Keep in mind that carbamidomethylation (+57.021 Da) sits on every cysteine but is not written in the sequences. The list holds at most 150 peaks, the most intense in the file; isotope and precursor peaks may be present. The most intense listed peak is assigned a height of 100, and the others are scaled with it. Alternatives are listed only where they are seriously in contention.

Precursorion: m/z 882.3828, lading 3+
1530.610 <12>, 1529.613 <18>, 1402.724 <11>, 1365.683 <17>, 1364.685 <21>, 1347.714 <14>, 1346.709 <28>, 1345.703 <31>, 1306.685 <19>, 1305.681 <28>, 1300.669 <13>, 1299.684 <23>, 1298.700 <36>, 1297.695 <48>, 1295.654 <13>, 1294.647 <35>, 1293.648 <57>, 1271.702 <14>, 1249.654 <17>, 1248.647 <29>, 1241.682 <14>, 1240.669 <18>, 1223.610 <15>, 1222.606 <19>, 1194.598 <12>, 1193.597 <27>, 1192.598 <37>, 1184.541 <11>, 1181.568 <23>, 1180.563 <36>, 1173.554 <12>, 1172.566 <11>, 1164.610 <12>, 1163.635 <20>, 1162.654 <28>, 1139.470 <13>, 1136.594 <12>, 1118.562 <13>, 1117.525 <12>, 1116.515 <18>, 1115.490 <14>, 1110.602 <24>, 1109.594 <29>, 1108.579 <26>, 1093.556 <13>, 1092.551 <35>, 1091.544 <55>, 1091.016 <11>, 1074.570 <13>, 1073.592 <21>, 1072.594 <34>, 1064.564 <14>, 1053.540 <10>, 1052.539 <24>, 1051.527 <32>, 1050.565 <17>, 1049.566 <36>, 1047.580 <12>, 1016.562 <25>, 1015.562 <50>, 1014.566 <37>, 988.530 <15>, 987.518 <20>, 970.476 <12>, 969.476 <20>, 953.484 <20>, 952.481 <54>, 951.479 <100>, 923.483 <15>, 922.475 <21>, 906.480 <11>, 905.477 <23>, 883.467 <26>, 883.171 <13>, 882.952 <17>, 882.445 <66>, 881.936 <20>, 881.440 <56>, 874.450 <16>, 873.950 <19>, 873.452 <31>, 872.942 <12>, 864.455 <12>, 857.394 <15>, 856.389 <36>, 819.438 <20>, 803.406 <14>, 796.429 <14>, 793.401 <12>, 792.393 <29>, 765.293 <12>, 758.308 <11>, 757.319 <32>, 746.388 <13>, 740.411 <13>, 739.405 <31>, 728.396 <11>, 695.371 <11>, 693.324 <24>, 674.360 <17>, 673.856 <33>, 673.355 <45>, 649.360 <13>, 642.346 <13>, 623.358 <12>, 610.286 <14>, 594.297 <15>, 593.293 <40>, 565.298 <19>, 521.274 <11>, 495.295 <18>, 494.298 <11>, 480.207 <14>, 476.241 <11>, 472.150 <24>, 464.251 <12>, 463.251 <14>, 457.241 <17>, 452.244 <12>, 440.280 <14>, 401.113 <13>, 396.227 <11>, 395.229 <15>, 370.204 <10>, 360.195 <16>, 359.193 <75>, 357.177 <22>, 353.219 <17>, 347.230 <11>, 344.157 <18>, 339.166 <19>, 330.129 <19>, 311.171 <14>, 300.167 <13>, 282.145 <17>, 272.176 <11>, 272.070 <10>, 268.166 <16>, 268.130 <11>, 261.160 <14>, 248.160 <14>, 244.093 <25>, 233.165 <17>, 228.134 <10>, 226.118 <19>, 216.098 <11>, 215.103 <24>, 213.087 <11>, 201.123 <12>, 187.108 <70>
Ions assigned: 359.193 [y(3)-NH3]; 187.108 [a(2)]; 856.389 [y(7)]; 757.319 [y(6)]; 792.393 [y(7)-CH4SO]; 1052.539 [y(9)-CH4SO]; 693.324 [y(6)-CH4SO]; 215.103 [b(2)]; 905.477 [y(8)-CH4SO]; 969.476 [y(8)]; 330.129 [b(3)]; 1529.613 [b(14)]; 360.195 [int LVM[Oxidation]]; 857.394 [y(7) isotope]; 248.160 [y(2)]; 610.286 [y(5)]; 463.251 [y(4)]; 1139.470 [b(11)]; 1530.610 [b(14) isotope]; 793.401 [y(7)-CH4SO isotope]; 970.476 [y(8) isotope]; 906.480 [y(8)-CH4SO isotope]; 1053.540 [y(9)-CH4SO isotope]
Potential peptides:
* DVDADNSGHIDFNEFLVM[Oxidation]M[Oxidation]SQTK (confidence 0.90)
Modifications: oxidation on M18 and oxidation on M19; Calculated monoisotopic mass: 2644.1421 Da; Mass error: -5.9 ppm; Matched intensity: 17%; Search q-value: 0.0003; Precursor neutral mass: 2644.127 Da

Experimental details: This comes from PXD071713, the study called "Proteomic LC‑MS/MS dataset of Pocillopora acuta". The specimen is from Pocillopora acuta. Sample details: material: whole larvae (pool of 10); time: stage 4 settler. The proteins underwent trypsin digestion. Fragmentation by HCD; spectra measured on Q Exactive HF.